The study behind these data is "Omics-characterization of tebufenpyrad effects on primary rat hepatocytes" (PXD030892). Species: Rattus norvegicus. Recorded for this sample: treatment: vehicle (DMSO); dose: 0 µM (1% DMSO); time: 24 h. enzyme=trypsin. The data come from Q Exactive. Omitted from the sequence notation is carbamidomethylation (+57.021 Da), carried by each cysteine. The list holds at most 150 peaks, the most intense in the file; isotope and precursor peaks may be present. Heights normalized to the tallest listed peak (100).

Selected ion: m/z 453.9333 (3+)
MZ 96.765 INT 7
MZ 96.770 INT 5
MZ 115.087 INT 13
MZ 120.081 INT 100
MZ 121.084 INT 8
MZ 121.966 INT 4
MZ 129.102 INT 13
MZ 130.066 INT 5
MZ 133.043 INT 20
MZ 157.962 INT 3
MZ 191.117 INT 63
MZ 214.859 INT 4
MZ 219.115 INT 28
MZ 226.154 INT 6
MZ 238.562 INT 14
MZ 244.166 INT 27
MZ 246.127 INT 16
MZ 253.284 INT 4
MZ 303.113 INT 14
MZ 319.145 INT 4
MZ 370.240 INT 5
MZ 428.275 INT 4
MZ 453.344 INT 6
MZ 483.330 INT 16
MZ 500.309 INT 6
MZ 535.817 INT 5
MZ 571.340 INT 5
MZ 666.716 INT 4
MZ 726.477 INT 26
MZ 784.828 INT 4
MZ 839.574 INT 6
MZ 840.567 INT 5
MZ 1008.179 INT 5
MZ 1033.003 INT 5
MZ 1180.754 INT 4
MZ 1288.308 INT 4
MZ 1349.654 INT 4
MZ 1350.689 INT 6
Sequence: AFAACLGAIKLPK 99%
Chemical formula: C63H106N16O15S
Calculated mass: 1358.7744 Da
Precursor error: +2.7 ppm
Matched intensity: 69%
Bond coverage: 6 of 12
Source protein: Formimidoyltransferase-cyclodeaminase (Ftcd, O88618)
Measured neutral mass: 1358.778 Da
Residues the ladder does not order: A1-F2, G7-L11, P12-K13
Matched peaks:
* 120.081 = imm F
* 121.084 = imm F isotope
* 129.102 = y(1)-H2O
* 133.043 = imm C(cam)
* 191.117 = a(2)
* 219.115 = b(2)
* 226.154 = y(2)-H2O
* 244.166 = y(2)
* 303.113 = int(AAC)
* 500.309 = y(9)(2+)
* 535.817 = y(10)(2+)
* 571.340 = y(11)(2+)
* 726.477 = y(7)
* 839.574 = y(8)